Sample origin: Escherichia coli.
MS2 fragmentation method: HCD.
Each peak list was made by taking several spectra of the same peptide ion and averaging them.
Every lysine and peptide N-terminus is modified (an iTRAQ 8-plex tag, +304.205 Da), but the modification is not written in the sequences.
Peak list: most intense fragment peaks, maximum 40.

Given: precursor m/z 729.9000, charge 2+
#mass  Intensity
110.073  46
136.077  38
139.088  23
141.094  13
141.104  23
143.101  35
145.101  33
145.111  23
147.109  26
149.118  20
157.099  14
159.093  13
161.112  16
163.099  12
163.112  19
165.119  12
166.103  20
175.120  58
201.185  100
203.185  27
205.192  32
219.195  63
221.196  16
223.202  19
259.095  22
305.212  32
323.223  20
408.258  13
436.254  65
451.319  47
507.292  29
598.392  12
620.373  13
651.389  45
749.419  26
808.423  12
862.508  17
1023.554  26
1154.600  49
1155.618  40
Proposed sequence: MSGIDSYLLR
Reliability: probable, 90%
Elemental formula: C57[13C]7H107N16[15N]O19S
Theoretical neutral mass: 1457.7855 Da
Bond coverage: 3 of 9
Protein: Protein YeeZ (yeeZ, P0AD12)
Protein's organism: Escherichia coli
Residues whose order the peaks leave open: S2-D5, S6-L9
Assignments: immonium Y = 136.077; y1 = 175.120; whole tag = 305.212; a1 = 408.258; b1 = 436.254; y5 = 651.389; b5 = 808.423; y9 = 1023.554